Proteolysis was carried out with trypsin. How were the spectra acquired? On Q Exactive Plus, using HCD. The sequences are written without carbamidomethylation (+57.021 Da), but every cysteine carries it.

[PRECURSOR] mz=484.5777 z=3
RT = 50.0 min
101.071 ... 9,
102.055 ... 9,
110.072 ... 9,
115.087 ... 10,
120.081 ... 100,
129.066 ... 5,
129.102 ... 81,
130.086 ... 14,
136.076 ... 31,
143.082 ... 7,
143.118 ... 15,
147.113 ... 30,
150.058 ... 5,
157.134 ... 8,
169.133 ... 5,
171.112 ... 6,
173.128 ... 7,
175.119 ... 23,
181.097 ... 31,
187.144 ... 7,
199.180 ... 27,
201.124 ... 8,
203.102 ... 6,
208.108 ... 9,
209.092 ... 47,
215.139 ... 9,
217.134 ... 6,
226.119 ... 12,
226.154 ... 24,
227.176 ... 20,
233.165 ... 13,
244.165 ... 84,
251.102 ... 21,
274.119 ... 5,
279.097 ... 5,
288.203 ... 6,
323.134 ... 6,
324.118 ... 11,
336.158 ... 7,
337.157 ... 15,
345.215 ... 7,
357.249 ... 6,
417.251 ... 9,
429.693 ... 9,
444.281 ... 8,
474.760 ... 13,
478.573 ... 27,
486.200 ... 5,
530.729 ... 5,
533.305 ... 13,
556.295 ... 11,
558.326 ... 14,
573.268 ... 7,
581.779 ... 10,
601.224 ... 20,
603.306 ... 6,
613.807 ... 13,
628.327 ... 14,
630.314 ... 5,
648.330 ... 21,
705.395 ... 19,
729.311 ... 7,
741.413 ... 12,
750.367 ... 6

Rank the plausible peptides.
QPDYDKFNSLPK [0.99]

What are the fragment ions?
147.113 y1; 244.165 y2; 357.249 y3; 444.281 y4; 558.326 y5; 705.395 y6; 417.251 y7²⁺; 474.760 y8²⁺; 556.295 y9²⁺; 613.807 y10²⁺; 226.119 b2; 129.102 y1-H2O; 130.086 y1-NH3; 226.154 y2-H2O; 208.108 b2-H2O; 209.092 b2-NH3; 323.134 b3-H2O; 324.118 b3-NH3; 486.200 b4-H2O; 601.224 b5-H2O; 729.311 b6-H2O; 101.071 a1; 478.573 precursor-H2O³⁺; 173.128 SL-CO internal; 201.124 SL internal; 251.102 DY-CO internal; 279.097 DY internal; 120.081 imm(F); 136.076 imm(Y)

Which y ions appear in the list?
y1, y2, y3, y4, y5, y6, y7, y8, y9 and y10.

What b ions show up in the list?
b2.

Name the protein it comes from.
Uncharacterized protein (GL50803_001875, A0A644EYN4, Giardia intestinalis), residues 80 to 91.

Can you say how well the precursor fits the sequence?
The deviation from the calculated m/z of 484.5770 is +1.4 ppm.